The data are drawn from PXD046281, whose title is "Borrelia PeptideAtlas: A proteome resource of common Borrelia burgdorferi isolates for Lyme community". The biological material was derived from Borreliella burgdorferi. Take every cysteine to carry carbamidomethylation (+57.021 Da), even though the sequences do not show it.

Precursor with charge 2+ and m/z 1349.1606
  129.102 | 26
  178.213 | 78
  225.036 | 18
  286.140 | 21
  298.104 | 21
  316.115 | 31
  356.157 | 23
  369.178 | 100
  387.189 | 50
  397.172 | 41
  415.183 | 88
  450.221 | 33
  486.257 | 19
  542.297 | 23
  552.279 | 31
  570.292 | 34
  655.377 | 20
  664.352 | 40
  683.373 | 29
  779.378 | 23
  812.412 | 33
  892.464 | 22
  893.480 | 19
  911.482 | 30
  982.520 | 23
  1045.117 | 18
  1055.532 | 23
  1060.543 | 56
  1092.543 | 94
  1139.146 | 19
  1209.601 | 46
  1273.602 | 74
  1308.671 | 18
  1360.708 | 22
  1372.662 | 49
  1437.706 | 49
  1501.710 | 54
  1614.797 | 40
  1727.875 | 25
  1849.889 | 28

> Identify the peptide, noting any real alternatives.
EEGVVPGGGSTLIEVAM(ox)YLDTIDTSK
Conf.: 0.99

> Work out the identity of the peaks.
- y1-H2O, 129.102
- int. EGV, 286.140
- b3-H2O, 298.104
- b3, 316.115
- int. PGGGS, 356.157
- a4, 387.189
- b4-H2O, 397.172
- b4, 415.183
- y4, 450.221
- y6, 664.352
- y7, 779.378
- y8, 892.464
- y8 13C, 893.480
- y9, 1055.532
- y21-CH4SO++, 1060.543
- y21++, 1092.543
- y11-CH4SO, 1209.601
- y11, 1273.602
- y12-CH4SO, 1308.671
- y12, 1372.662
- y13-CH4SO, 1437.706
- y13, 1501.710
- y14, 1614.797
- y15, 1727.875

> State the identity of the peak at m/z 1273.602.
Peak m/z 1273.602 -> y11: the last 11 residues (AMYLDTIDTSK), charge 1+.

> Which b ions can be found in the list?
b3 and b4.

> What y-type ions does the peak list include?
y4, y6, y7, y8, y9, y11, y12, y13, y14, y15 and y21.

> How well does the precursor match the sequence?
Expected m/z 1349.1624; deviation -1.3 ppm.